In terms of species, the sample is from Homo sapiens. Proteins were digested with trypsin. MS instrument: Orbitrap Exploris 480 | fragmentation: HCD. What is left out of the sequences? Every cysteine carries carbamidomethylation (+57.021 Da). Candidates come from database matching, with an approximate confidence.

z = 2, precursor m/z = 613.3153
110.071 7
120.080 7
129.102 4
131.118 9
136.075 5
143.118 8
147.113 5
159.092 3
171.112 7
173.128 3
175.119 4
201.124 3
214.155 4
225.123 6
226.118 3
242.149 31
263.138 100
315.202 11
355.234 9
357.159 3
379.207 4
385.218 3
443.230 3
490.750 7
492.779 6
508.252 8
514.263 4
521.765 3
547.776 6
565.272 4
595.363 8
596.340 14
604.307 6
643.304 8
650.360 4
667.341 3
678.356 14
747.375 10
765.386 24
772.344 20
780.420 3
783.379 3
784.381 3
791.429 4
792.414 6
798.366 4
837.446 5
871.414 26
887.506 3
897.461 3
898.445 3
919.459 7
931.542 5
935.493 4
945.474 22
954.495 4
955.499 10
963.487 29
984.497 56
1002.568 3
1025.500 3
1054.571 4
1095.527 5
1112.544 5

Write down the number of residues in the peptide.
Its length is 12 residues.

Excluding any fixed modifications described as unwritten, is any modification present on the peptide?
No, there is none to report.

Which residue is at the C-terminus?
Residue: phenylalanine (F).

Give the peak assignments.
y2 +PF = 263.138, y11 = 1112.544, b2 +LG = 171.112, b3 +A = 242.149, b4 +H = 379.207, b5 +E = 508.252, b6 +G = 565.272, b7 +L = 678.356, b8 +S = 765.386, b10 +PT = 963.487, y4-H2O = 443.230, b8-H2O = 747.375, b10-H2O = 945.474, b11-H2O²⁺ = 521.765, a2 = 143.118, a3 = 214.155, a7 = 650.360, a10 = 935.493, p-H2O²⁺ = 604.307, internal-LS-CO = 173.128, internal-LS = 201.124, immonium H = 110.071, immonium F = 120.080

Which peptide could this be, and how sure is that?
{"LGAHEGLSPTPF": 0.90}

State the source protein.
Transcription factor 12 (TCF12, Q99081), residues 91 to 102.

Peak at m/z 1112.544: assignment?
Peak m/z 1112.544 -> y11: the last 11 residues (GAHEGLSPTPF), charge 1+.